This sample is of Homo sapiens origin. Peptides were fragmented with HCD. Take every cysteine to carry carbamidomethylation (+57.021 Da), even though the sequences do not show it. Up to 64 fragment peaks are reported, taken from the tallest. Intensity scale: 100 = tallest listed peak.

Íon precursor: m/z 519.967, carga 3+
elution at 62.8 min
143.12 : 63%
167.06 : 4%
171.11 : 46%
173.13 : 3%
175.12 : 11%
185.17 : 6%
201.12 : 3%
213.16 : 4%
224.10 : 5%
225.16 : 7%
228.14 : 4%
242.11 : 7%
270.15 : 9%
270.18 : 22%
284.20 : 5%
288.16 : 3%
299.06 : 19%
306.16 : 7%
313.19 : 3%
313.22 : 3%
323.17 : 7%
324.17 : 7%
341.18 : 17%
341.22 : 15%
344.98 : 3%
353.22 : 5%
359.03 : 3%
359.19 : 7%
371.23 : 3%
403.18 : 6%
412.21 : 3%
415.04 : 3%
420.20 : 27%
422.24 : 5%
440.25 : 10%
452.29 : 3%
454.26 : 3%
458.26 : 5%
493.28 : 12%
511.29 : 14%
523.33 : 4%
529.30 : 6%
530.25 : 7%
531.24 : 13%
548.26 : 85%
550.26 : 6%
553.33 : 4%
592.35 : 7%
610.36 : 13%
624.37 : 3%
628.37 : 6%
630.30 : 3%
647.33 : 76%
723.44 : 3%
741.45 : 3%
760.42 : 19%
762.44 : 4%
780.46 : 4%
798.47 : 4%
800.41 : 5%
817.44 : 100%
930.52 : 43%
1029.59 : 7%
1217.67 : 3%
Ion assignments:
a2: 143.12
b2: 171.11
internal TV-CO: 173.13
y1: 175.12
internal VL-CO: 185.17
internal TV: 201.12
internal VL: 213.16
internal VQ: 228.14
internal STV-H2O: 270.15
b3: 270.18
internal LGL: 284.20
internal STV: 288.16
y2: 306.16
a4: 313.22
y5²⁺: 324.17
b4: 341.22
internal VAST: 359.19
internal TVLG: 371.23
y3-NH3: 403.18
y3: 420.20
b6-H2O: 511.29
b6: 529.30
y4-NH3: 531.24
y4: 548.26
b7-H2O: 610.36
b7: 628.37
y5-NH3: 630.30
y5: 647.33
b8-H2O: 723.44
b8: 741.45
y6: 760.42
b9-H2O: 780.46
b9: 798.47
y7-NH3: 800.41
y7: 817.44
y8: 930.52
y9: 1029.59
y11: 1217.67
Sequence: AVVASTVLGLVQNMR
P(correct): 99%
PTMs: none | Chemical formula: C67H120N20O20S | Calculated mass: 1556.8708 Da | Matched intensity: 81% | Protein match: Two pore channel protein 2 (TPCN2, Q8NHX9) | Species: Homo sapiens